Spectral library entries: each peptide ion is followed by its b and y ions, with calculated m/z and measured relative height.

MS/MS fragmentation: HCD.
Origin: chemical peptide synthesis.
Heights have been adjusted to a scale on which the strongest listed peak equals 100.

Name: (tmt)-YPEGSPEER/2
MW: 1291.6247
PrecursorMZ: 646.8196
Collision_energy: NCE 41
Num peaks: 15
175.1190 90 y1
304.1616 69 y2
393.2336 86 b1
433.2041 2 y3
450.7065 2 y8^2
490.2863 4 b2
530.2569 20 y4
617.2889 6 y5
619.3289 16 b3
674.3104 52 y6
676.3503 20 b4
763.3824 36 b5
803.3530 13 y7
900.4058 100 y8
989.4777 11 b7

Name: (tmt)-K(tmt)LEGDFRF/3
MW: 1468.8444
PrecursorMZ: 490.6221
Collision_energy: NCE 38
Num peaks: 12
166.0863 3 y1
294.2177 6 b1^2
322.1874 46 y2
350.7597 3 b2^2
415.2810 7 b3^2
443.7917 4 b4^2
469.2558 46 y3
501.3052 100 b5^2
574.8394 5 b6^2
641.3042 3 y5
770.3468 1 y6
883.4308 2 y7

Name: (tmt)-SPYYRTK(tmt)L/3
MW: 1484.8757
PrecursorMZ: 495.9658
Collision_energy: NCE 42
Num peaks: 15
132.1019 5 y1
317.2022 100 b1
373.7579 3 y4^2
414.2550 5 b2
448.7450 10 b5^2
455.2896 4 y5^2
489.3598 26 y2
499.2689 2 b6^2
536.8213 3 y6^2
577.3184 58 b3
585.3477 25 y7^2
590.4075 31 y3
740.3817 9 b4
997.5305 3 b6
1169.6880 2 y7

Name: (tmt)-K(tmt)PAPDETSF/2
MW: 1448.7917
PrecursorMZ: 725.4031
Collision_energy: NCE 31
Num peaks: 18
166.0863 6 y1
253.1183 10 y2
354.1660 2 y3
426.7890 2 b4^2
484.3025 100 b5^2
548.8238 56 b6^2
587.4281 68 b1
599.3476 59 b7^2
642.8636 40 b8^2
684.4809 1 b2
695.2883 20 y6
755.5180 18 b3
766.3254 2 y7
863.3781 25 y8
967.5977 6 b5
1096.6403 8 b6
1197.6880 4 b7
1284.7200 1 b8